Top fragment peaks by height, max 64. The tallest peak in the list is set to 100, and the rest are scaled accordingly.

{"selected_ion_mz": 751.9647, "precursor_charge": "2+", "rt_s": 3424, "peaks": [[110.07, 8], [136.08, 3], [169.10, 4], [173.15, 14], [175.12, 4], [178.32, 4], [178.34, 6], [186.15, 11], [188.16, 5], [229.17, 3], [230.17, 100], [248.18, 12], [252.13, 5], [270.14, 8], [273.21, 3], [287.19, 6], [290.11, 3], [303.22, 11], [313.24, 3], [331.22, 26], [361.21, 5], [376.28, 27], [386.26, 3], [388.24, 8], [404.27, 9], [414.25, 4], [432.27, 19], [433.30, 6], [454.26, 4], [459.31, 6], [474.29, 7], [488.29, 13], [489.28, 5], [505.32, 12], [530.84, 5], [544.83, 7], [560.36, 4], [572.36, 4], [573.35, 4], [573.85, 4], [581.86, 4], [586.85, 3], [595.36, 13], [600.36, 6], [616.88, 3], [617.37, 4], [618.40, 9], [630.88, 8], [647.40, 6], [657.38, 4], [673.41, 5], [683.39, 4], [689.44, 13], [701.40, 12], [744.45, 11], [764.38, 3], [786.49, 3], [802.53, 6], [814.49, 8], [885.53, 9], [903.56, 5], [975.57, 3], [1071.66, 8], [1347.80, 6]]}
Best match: [+229.1629]-TTPATLALEK[+229.1629]
Match confidence: firm, 99%
Mods: a TMT 6/10/11-plex tag on the N-terminus and a TMT 6/10/11-plex tag on K10 | Calculated mass: 1501.9121 Da | Mass error: +1.8 ppm | Share of listed intensity explained: 60% | From protein: Titin (TTN, Q8WZ42) | Organism: Homo sapiens | Observed mass: 1501.915 Da | Residues the ladder does not order: P3-A4
Identified fragments: whole tag at 230.17, int TPA-H2O at 252.13, int TPA at 270.14, a1 at 303.22, b1 at 331.22, y1 at 376.28, a2 at 404.27, b2-H2O at 414.25, b2 at 432.27, int PATLA at 454.26, y2-NH3 at 488.29, y2 at 505.32, a4 at 572.36, b4 at 600.36, y3 at 618.40, a5 at 673.41, b5-H2O at 683.39, y4 at 689.44, b5 at 701.40, a6 at 786.49, y5 at 802.53, b6 at 814.49, b7 at 885.53, y6 at 903.56, y8 at 1071.66

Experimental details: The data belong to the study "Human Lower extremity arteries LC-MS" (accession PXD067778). The material is from Homo sapiens. The study screens proteins in lower extremity arteries from patients with type 2 diabetes and from non-diabetic controls to find therapeutic targets for diabetic vascular complications. Three diabetic and three control artery samples, obtained at amputation, were labelled with a 6-plex TMT and measured together in repeated injections. Experimental condition: material: lower extremity artery. Proteolytic enzyme: trypsin. Spectra were acquired by HCD fragmentation; the instrument was TripleTOF 5600.